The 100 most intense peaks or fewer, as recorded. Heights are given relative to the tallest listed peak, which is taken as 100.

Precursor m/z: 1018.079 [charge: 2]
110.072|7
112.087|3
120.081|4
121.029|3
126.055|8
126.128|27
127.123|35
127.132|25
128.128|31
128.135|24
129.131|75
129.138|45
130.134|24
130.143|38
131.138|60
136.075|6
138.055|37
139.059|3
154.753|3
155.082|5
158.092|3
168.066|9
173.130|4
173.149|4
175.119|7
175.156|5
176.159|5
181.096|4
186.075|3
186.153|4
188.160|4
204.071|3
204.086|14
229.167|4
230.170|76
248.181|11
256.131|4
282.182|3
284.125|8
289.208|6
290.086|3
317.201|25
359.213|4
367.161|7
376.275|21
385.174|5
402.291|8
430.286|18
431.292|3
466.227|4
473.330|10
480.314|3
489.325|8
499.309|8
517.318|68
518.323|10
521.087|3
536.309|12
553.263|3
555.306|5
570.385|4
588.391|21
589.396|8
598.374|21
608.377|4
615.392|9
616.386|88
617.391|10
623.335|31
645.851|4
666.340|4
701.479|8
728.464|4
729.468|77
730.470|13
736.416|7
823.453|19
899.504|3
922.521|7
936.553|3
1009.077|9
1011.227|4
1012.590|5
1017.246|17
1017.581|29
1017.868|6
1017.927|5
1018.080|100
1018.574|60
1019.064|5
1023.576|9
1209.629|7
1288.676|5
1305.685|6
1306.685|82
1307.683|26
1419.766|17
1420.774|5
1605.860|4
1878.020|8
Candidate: (+229.16)-SLSVIPGETVSISC(+57.02)K(+229.16)
Match confidence: 0.99
Runners-up: none in contention
Formula: C83[13C]8H157N19[15N]2O28S
Theoretical neutral mass: 2034.1437 Da
Intensity explained: 80%
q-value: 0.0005
Observed mass: 2034.143 Da
Peptide ends: one end was not made by the enzyme
Stretches of unproven order: G7-E8
Explained peaks: {"376.275": "y(1)", "536.309": "y(2)", "623.335": "y(3)", "736.416": "y(4)", "823.453": "y(5)", "922.521": "y(6)", "1023.576": "y(7)", "1209.629": "y(9)", "1306.685": "y(10)", "1419.766": "y(11)", "1605.860": "y(13)", "317.201": "b(1)", "430.286": "b(2)", "517.318": "b(3)", "616.386": "b(4)", "729.468": "b(5)", "1012.590": "b(8)", "1288.676": "y(10)-H2O", "499.309": "b(3)-H2O", "598.374": "b(4)-H2O", "289.208": "a(1)", "402.291": "a(2)", "489.325": "a(3)", "588.391": "a(4)", "701.479": "a(5)", "1009.077": "p-H2O 2+", "1018.080": "p 2+", "155.082": "internal PG", "284.125": "internal PGE", "385.174": "internal PGET", "230.170": "whole tag", "126.128": "tag reporter", "127.123": "tag reporter", "127.132": "tag reporter", "128.128": "tag reporter", "128.135": "tag reporter", "129.131": "tag reporter", "129.138": "tag reporter", "130.134": "tag reporter", "130.143": "tag reporter", "131.138": "tag reporter", "431.292": "b(2) isotope", "518.323": "b(3) isotope", "589.396": "a(4) isotope", "617.391": "b(4) isotope", "730.470": "b(5) isotope", "1018.574": "p 2+ isotope", "1307.683": "y(10) isotope", "1420.774": "y(11) isotope"}

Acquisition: The sample derives from Bos taurus. Sample details: strain: Holstein; material: blood plasma. Proteolytic enzyme: trypsin. For these measurements the instrument was Q Exactive Plus.